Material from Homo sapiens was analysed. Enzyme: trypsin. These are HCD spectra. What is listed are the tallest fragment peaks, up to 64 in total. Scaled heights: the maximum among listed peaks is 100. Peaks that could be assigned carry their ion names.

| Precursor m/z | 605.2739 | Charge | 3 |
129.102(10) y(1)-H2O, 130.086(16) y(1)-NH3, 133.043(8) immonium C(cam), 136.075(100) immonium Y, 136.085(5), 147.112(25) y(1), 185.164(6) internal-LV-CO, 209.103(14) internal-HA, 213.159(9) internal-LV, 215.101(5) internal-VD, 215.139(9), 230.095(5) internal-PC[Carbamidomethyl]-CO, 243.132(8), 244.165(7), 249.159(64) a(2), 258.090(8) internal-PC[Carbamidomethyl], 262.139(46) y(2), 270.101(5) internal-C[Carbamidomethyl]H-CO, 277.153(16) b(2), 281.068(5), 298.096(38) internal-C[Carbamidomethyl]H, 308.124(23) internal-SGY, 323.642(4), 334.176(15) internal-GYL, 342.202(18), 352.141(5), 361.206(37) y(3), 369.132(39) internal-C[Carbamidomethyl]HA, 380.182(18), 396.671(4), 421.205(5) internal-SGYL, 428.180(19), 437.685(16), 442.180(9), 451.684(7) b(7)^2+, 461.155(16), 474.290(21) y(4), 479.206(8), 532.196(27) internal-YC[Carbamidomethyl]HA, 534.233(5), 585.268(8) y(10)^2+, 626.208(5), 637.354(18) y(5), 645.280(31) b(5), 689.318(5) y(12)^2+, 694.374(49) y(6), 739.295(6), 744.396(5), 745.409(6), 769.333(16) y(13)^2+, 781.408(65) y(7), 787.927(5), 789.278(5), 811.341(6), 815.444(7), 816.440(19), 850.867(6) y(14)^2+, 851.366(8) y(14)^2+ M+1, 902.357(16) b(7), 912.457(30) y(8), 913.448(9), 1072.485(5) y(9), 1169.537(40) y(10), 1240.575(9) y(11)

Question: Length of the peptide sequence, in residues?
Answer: Residue count: 15.

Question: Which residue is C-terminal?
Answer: It is lysine (K).

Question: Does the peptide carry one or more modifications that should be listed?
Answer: Yes. Modification(s): carbamidomethylation on C3 and carbamidomethylation on C7.

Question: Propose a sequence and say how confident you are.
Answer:
1. LYC[Carbamidomethyl]HAPC[Carbamidomethyl]MSGYLVDK (99%)